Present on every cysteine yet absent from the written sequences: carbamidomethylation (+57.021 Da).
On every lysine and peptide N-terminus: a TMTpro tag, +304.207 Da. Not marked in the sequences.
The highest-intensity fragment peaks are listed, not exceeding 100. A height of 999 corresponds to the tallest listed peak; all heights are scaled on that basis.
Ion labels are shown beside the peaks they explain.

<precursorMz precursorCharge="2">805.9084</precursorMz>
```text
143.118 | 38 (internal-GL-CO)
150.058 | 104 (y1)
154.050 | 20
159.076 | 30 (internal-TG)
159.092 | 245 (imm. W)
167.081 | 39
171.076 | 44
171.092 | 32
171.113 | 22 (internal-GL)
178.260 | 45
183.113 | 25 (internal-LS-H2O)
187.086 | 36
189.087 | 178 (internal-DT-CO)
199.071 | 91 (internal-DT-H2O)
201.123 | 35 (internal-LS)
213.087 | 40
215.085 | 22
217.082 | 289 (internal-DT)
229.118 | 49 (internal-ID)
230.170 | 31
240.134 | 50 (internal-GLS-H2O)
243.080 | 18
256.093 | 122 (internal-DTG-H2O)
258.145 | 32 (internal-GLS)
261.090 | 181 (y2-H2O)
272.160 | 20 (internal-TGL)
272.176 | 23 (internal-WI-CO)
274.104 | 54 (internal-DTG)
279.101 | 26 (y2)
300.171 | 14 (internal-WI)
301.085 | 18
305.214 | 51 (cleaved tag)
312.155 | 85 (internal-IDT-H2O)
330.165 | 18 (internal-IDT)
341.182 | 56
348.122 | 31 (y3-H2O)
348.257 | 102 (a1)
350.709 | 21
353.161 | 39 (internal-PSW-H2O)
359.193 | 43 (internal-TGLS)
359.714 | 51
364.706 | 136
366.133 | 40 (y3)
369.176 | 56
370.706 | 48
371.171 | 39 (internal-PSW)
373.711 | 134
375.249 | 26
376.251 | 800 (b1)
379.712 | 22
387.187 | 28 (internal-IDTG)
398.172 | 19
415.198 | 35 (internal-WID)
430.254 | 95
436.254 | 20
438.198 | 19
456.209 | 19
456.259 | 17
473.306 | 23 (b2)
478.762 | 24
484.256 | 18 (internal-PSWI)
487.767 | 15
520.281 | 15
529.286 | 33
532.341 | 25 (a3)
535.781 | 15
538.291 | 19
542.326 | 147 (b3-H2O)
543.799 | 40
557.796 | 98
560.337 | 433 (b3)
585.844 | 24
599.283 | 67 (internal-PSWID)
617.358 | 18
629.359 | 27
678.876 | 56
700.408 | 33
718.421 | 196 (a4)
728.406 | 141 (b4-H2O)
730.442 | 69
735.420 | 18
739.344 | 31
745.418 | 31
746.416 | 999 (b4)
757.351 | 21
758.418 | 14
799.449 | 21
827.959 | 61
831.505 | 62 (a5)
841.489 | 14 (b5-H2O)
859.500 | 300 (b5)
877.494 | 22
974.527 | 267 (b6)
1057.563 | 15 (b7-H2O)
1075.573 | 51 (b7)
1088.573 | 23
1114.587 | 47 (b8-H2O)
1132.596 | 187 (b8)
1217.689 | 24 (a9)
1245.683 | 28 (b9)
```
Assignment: APSWIDTGLSEM (0.99)
Molecular formula: C65[13C]7H112N14[15N]2O23S
Calculated monoisotopic mass: 1609.7982 Da
Precursor mass error: +2.5 ppm
Bond coverage: 11 of 11
Protein: Alpha-crystallin B chain (Cryab, P23927)
Observed mass: 1609.802 Da
Cleavage: one end was not made by the enzyme
Order taken from the database: none

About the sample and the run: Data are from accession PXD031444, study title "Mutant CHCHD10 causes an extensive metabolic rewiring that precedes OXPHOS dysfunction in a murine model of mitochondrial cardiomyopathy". In terms of species, the sample is from Mus musculus. Proteolysis was carried out with trypsin. Fragmentation: HCD; instrument: Orbitrap Fusion Lumos.